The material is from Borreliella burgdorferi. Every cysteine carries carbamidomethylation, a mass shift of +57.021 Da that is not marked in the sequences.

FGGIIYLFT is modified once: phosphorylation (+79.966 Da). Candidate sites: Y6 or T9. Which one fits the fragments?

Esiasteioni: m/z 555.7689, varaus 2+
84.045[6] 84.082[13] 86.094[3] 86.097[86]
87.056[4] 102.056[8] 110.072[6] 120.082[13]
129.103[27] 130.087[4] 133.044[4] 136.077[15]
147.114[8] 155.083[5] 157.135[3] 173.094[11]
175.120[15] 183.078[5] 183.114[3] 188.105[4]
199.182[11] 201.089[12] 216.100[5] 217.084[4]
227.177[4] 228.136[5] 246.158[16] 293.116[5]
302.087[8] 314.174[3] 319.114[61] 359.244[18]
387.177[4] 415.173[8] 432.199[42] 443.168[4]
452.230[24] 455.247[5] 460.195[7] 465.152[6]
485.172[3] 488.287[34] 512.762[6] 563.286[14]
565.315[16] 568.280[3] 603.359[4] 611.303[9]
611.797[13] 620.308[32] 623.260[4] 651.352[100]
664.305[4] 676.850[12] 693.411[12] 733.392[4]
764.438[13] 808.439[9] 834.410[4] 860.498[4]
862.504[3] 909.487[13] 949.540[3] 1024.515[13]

With the modification at T9, the peptide reads FGGIIYLFT(ph). The evidence from y3 at 460.195, b6 at 651.352 and b7 at 764.438 fits T9 and not Y6.

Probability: 0.99
Assigned peaks: 460.195 (y3), 623.260 (y4), 488.287 (b5), 651.352 (b6), 764.438 (b7), 102.056 (y1-H3PO4), 228.136 (int. GGI), 86.097 (imm L/I), 120.082 (imm F), 136.077 (imm Y)